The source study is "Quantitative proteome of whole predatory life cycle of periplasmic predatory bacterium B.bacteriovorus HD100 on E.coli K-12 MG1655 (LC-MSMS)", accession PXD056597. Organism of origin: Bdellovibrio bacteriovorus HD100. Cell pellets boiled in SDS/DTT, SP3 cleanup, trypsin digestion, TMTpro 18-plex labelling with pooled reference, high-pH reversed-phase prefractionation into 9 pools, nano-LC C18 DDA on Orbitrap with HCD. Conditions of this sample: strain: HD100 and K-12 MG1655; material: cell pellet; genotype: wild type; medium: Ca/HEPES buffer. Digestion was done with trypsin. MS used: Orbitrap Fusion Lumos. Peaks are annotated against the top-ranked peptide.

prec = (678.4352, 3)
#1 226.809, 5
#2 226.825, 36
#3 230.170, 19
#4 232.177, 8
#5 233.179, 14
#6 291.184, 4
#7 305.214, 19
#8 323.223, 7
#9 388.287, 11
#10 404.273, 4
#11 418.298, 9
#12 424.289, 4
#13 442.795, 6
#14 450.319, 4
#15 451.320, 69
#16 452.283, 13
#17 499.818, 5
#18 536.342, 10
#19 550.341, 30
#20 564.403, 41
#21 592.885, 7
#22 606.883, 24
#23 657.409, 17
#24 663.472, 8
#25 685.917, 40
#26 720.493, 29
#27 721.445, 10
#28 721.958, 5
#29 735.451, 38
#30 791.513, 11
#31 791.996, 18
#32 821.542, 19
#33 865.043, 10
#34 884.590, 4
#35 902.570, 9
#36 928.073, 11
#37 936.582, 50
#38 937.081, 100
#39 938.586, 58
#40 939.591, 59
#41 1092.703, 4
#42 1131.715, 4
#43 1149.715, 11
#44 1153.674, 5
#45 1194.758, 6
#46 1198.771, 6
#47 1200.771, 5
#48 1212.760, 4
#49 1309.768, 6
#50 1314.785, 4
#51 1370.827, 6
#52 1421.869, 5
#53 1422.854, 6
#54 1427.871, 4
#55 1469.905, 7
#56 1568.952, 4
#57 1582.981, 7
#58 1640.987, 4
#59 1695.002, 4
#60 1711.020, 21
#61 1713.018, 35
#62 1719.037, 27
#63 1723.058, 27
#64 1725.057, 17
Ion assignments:
ion	m/z
y1	451.32
y2	564.40
y3	663.47
y4	720.49
y5	821.54
y8	1092.70
y9	1149.72
y10(2+)	791.51
b1	452.28
b2	884.59
b2(2+)	442.80
b4(2+)	499.82
b5(2+)	550.34
b6	1212.76
b6(2+)	606.88
b7(2+)	657.41
b8	1370.83
b8(2+)	685.92
b9	1469.91
b9(2+)	735.45
b10	1582.98
b10(2+)	792.00
y9-H2O	1131.72
b6-H2O	1194.76
a1	424.29
tag ion	305.21
Peptide call: (+304.21)-FK(+304.21)GGTLTGVIK(+304.21), very high
PTMs: a TMTpro tag on the N-terminus, a TMTpro tag on K2 and a TMTpro tag on K11 | Calculated monoisotopic mass: 2032.2866 Da | Precursor mass error: -1.4 ppm | Share of listed intensity explained: 41% | Bond coverage: 10 of 10 | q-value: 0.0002 | Species: Bdellovibrio bacteriovorus